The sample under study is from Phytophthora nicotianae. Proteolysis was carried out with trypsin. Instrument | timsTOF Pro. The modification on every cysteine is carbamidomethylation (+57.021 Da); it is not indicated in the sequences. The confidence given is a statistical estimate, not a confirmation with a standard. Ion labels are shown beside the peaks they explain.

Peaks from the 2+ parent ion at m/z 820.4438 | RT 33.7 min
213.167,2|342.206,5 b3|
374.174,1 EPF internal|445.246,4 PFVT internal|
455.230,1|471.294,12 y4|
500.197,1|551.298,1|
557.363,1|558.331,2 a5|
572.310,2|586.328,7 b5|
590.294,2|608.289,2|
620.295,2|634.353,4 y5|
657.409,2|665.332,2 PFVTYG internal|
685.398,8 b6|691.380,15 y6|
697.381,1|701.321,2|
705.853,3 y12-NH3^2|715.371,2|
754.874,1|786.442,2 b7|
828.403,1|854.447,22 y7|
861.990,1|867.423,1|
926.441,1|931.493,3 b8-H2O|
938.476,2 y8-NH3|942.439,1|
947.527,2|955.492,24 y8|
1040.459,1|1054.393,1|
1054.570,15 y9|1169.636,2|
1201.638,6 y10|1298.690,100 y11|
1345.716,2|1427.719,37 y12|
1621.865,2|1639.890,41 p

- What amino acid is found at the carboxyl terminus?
  Lysine, K.

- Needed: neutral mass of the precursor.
  In daltons, 1638.873, from (m/z − 1.00728) × 2.

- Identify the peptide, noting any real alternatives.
  LVEPFVTYGYPNLK - almost certain

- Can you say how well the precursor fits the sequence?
  Calculated m/z: 820.4401; error: +4.5 ppm.

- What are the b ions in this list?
  b3, b5, b6 and b7.

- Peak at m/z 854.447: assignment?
  The peak at m/z 854.447 is the ion y7, which here means the last 7 residues (YGYPNLK), charge 1+.